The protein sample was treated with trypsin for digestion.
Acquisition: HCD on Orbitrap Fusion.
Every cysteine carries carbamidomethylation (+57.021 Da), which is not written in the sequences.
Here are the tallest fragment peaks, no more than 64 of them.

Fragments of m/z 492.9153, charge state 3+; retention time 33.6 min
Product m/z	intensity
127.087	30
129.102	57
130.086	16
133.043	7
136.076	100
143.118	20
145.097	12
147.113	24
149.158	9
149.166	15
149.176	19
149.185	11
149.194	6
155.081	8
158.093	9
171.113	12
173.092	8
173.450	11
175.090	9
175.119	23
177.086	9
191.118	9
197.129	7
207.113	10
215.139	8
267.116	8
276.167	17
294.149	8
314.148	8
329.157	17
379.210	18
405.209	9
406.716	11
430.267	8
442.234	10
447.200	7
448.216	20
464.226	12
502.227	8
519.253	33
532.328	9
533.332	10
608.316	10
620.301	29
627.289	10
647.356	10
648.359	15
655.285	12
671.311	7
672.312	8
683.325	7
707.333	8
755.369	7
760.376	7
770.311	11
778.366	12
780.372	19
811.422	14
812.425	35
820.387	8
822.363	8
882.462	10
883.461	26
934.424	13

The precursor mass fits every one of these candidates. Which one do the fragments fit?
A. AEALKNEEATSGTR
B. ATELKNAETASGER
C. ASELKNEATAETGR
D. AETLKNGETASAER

ATELKNAETASGER (B).

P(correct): 99%
Peak annotations: 145.097 (a2); 155.081 (b2-H2O); 158.093 (y1-NH3); 173.092 (b2); 175.119 (y1); 448.216 (y4); 502.227 (y5-NH3); 519.253 (y5); 620.301 (y6); 820.387 (y8); 934.424 (y9)